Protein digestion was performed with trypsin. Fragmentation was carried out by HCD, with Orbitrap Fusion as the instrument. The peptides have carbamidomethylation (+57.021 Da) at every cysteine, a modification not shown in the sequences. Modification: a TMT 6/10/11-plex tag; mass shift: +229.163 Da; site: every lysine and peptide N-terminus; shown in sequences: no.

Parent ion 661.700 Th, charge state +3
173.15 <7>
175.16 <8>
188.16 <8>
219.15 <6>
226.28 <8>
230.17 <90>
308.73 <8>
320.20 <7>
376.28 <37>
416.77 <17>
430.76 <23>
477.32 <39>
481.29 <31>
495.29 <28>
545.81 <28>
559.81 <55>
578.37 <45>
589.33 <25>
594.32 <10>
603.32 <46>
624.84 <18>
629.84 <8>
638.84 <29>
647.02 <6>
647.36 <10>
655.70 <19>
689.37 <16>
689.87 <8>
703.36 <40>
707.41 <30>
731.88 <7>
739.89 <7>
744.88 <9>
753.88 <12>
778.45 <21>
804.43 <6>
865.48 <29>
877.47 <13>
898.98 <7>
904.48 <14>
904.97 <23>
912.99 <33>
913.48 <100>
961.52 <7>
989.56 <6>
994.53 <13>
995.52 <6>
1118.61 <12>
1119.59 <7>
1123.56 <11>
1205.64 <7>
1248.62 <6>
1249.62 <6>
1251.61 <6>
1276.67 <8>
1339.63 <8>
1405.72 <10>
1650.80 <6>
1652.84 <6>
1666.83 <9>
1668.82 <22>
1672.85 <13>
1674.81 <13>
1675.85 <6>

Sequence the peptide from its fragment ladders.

For the precursor at m/z 661.700 in charge state 3+, the neutral mass is 1982.078 Da.

With water plus a proton (19.018) as the starting point, the y ladder from the C-terminus reads:
y1 376.28: +357.26 = K(+229.16)
y2 477.32: +101.04 = T
y3 578.37: +101.05 = T
y4 707.41: +129.04 = E
y5 778.45: +71.04 = A
y6 865.48: +87.03 = S
y7 994.53: +129.05 = E
y8 1123.56: +129.03 = E
y10 1339.63: +216.07 = perhaps D + T, or E + S (order unknown)
The gap from the last y ion to the whole peptide (MH+) is 643.46, which corresponds to perhaps G + K(+229.16), after taking off the terminal +229.16 (order unknown)

b ions, from the N-terminus, starting at a proton (1.007):
b? 989.56: +988.55 = a gap (residues unknown)
b? 1118.61: +129.05 = E
b? 1205.64: +87.03 = S
b? 1276.67: +71.03 = A
b? 1405.72: +129.05 = E
Last b -> MH+ - H2O (whole peptide): 559.35 = a gap (residues unknown)

These singly charged ions give only part of the sequence: <gap 643.46><gap 216.07>EESAETTK.

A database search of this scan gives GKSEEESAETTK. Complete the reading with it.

643.46 = [TMT6plex]-GK[TMT6plex] (calculated 643.442)
216.07 = SE (calculated 216.075)
The peptide's calculated mass is 1982.078 Da.

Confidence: 99%
Matched peaks: 230.17 intact tag | 376.28 y1 | 430.76 b4^2 | 477.32 y2 | 495.29 b5^2 | 559.81 b6^2 | 578.37 y3 | 594.32 b7-18^2 | 603.32 b7^2 | 629.84 b8-18^2 | 638.84 b8^2 | 655.70 precursor-18^3 | 703.36 b9^2 | 707.41 y4 | 744.88 b10-18^2 | 753.88 b10^2 | 778.45 y5 | 865.48 y6 | 989.56 b5 | 994.53 y7 | 1118.61 b6 | 1123.56 y8 | 1205.64 b7 | 1276.67 b8 | 1339.63 y10 | 1405.72 b9